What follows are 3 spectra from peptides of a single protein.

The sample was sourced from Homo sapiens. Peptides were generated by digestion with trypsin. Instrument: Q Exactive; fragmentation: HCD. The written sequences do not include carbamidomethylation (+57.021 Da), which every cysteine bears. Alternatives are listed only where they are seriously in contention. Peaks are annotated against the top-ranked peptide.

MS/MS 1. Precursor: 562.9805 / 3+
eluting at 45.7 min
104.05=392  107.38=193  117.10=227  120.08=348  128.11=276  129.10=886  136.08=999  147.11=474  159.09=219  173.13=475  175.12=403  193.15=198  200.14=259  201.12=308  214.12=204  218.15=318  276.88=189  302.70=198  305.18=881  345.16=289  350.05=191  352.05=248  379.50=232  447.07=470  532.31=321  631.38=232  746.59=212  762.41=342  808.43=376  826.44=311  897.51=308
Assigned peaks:
ion	m/z
y1 +K	147.11
y2 +A	218.15
y3 +S	305.18
y5 +NI	532.31
y6 +V	631.38
b2 +VT	201.12
b8	826.44
y1-H2O	129.10
y2-H2O	200.14
b8-H2O	808.43
a2	173.13
VN internal	214.12
MVN internal	345.16
imm. M	104.05
Match: VTVRPGESVMVNISAK
Posterior probability: 0.99
Other contenders: none close

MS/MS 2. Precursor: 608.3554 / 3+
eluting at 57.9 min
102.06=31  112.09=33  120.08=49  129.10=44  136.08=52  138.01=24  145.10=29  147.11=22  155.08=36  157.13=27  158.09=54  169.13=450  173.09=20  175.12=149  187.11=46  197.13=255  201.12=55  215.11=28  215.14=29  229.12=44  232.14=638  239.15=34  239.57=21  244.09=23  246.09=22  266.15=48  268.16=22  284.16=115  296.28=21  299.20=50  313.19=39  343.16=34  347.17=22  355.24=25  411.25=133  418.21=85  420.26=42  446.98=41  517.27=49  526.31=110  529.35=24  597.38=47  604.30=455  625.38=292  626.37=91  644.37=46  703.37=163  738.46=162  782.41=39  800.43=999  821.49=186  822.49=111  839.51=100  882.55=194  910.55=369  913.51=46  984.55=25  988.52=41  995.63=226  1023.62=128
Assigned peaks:
ion	m/z
y1 +R	175.12
y2 +G	232.14
y3 +D	347.17
y4 +A	418.21
y5 +V	517.27
y6 +S	604.30
y7 +V	703.37
y8 +P	800.43
y9 +L	913.51
y10 +A	984.55
b5	526.31
b6 +V	625.38
b6(2+)	313.19
b7 +L	738.46
b8 +T	839.51
b8(2+)	420.26
b9 +A	910.55
b10 +L	1023.62
y1-NH3	158.09
y2-NH3	215.11
y8-H2O	782.41
b2-NH3	239.15
b2-NH3(2+)	120.08
b8-H2O	821.49
b8-NH3	822.49
b8-H2O(2+)	411.25
a6	597.38
a9	882.55
a10	995.63
TA-CO internal	145.10
TA-H2O internal	155.08
PV-CO internal	169.13
TA internal	173.09
VS internal	187.11
PV internal	197.13
LT internal	215.14
ADG internal	244.09
PVS-H2O internal	266.15
PVS internal	284.16
VADG internal	343.16
imm. R-NH3	112.09
Match: VRVNGVLTALPVSVADGR
Posterior probability: 0.99
Other contenders: none close

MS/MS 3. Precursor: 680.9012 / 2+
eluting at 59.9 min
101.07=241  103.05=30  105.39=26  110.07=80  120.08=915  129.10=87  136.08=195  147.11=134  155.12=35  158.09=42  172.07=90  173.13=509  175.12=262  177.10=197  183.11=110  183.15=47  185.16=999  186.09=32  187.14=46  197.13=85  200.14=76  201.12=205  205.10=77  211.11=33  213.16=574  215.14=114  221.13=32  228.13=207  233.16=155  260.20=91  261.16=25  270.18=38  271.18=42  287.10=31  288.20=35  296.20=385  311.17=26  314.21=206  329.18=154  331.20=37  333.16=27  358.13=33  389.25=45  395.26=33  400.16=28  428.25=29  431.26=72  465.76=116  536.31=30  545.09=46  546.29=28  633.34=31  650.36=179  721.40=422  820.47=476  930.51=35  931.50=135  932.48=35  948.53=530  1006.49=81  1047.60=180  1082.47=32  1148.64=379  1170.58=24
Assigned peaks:
ion	m/z
y1 +R	175.12
y2 +L	288.20
y3 +T	389.25
y5 +NF	650.36
y6 +A	721.40
y7 +V	820.47
y8 +Q	948.53
y9 +V	1047.60
y10 +T	1148.64
b2 +VI	213.16
b3 +T	314.21
y1-NH3	158.09
y2-NH3	271.18
y5-NH3	633.34
y8-H2O	930.51
y8-NH3	931.50
y8-H2O(2+)	465.76
b3-H2O	296.20
b4-H2O	395.26
a2	185.16
TV-CO internal	173.13
TV-H2O internal	183.11
AN internal	186.09
IT-CO internal	187.14
IT-H2O internal	197.13
VQ-CO internal	200.14
TV internal	201.12
IT internal	215.14
VQ internal	228.13
TVQ-H2O internal	311.17
TVQ internal	329.18
ANF internal	333.16
TVQV internal	428.25
imm. Q	101.07
imm. F	120.08
Match: VITVQVANFTLR
Posterior probability: 0.99
Other contenders: none close

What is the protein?
IgGFc-binding protein (FCGBP, Q9Y6R7).